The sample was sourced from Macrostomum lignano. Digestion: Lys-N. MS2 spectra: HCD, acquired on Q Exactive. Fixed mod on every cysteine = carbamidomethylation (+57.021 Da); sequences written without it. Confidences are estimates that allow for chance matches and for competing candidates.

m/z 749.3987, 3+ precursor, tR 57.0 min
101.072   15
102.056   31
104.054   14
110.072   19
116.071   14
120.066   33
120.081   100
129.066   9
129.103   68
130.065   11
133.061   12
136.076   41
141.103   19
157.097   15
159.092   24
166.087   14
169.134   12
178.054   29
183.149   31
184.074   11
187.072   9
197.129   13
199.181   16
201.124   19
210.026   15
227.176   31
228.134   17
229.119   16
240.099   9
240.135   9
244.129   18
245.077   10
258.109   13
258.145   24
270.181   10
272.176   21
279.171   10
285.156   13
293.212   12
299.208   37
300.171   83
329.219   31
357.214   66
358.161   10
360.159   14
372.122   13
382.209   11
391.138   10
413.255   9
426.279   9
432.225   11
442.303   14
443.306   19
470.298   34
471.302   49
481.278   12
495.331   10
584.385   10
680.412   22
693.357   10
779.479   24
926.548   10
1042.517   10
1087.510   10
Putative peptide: KAVPVGQVFSQDEMIDIIGVT, 0.90
Mods: none; Precursor mass error: +3.5 ppm; Backbone bonds with an ion: 7 of 20; Precursor neutral mass: 2245.174 Da; Residues the ladder does not order: K1-V3, P4-V5, G6-Q7, S10-E13, M14-V20
Peak labels: 120.066 (y1+), 299.208 (b3+), 495.331 (b5+), 680.412 (b7+), 779.479 (b8+), 926.548 (b9+), 693.357 (b13++), 102.056 (y1-H2O+), 201.124 (y2-H2O+), 258.145 (y3-H2O+), 141.103 (b3-H2O++), 270.181 (int IGV), 285.156 (int VGQ), 360.159 (int MID), 382.209 (int PVGQ), 432.225 (int GQVF), 481.278 (int PVGQV), 101.072 (immonium Q), 104.054 (immonium M), 120.081 (immonium F)